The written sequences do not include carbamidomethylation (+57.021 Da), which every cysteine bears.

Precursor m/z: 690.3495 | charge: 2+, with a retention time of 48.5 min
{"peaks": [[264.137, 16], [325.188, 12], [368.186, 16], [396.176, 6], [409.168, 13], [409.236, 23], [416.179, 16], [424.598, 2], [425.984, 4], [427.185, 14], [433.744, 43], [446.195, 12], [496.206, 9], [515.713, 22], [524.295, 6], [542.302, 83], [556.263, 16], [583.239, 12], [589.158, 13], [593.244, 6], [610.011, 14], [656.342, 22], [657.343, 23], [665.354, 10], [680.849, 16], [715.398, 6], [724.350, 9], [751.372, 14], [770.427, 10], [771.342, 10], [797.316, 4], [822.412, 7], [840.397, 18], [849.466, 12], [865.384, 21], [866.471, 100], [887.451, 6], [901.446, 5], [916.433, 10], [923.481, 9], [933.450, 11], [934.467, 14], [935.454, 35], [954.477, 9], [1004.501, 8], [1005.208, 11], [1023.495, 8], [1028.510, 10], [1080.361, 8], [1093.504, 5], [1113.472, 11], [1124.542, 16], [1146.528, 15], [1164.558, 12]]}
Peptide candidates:
  (-17.03)-QVESSPLNPAQAR | 90%
Calculated monoisotopic mass: 1378.6841 Da
Explained intensity: 42%
Cleavages seen: 5 of 12
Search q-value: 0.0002
What each peak is: y5 at 542.302; y6 at 656.342; y8 at 866.471; y8++ at 433.744; b4 at 427.185; b7 at 724.350; b9 at 935.454; y8-NH3 at 849.466; b4-H2O at 409.168; b5-H2O at 496.206; int PLN at 325.188

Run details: The sample comes from Escherichia coli. The sample: run type: fraction series; extract: tryptic digest, SCX StageTip fractionation; fraction: SCX fraction 2. The proteins underwent trypsin digestion. MS instrument: timsTOF Pro.